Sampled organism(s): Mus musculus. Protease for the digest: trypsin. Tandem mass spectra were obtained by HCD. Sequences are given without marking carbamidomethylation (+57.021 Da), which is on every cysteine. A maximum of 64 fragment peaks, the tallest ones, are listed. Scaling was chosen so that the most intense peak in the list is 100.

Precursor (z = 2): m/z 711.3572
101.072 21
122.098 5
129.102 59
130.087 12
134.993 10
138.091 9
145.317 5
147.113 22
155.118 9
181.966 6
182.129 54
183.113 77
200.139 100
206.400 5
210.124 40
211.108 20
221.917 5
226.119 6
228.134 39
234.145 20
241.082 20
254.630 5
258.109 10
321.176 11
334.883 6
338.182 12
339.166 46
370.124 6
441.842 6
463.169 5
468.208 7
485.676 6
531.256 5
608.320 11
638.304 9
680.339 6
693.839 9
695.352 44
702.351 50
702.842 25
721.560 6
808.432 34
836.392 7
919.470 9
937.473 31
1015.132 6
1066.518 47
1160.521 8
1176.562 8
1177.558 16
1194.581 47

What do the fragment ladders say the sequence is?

The neutral mass of the precursor (m/z 711.3572, 2+) is 1420.700 Da.

The y series is read from the C-terminus and starts from water plus a proton (19.018):
y1 147.113: +128.095 = K
y2 234.145: +87.032 = S
y3 321.176: +87.031 = S
y5 608.320: +287.144 = a gap that fits M + R, or T + W (order open)
y6 695.352: +87.032 = S
y7 808.432: +113.080 = L/I
y8 937.473: +129.041 = E
y9 1066.518: +129.045 = E
y10 1194.581: +128.063 = Q
Gap between the last y ion and the whole peptide (MH+): 227.13 = a gap that fits A + R, or L/I + N, or Q + V (order open)

So far the sequence reads <gap 227.13>QEELS<gap 287.144>SSK, with masses in place of the unread parts. Leu and Ile weigh the same, so both are written L.

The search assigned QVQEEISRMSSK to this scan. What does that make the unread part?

QV accounts for the 227.13 gap (calc. 227.127).
RM accounts for the 287.144 gap (calc. 287.142).
Peptide mass: 1420.698 Da (calculated).

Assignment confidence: 0.99
Annotated peaks: 101.07 a1 | 129.10 y1-H2O | 130.09 y1-NH3 | 147.11 y1 | 200.14 a2 | 210.12 b2-H2O | 211.11 b2-NH3 | 228.13 b2 | 234.15 y2 | 258.11 internal QE | 321.18 y3 | 338.18 b3-H2O | 339.17 b3-NH3 | 468.21 b4-NH3 | 608.32 y5 | 638.30 b11²⁺ | 695.35 y6 | 702.35 precursor-H2O²⁺ | 702.84 precursor-NH3²⁺ | 808.43 y7 | 919.47 y8-H2O | 937.47 y8 | 1066.52 y9 | 1176.56 y10-H2O | 1177.56 y10-NH3 | 1194.58 y10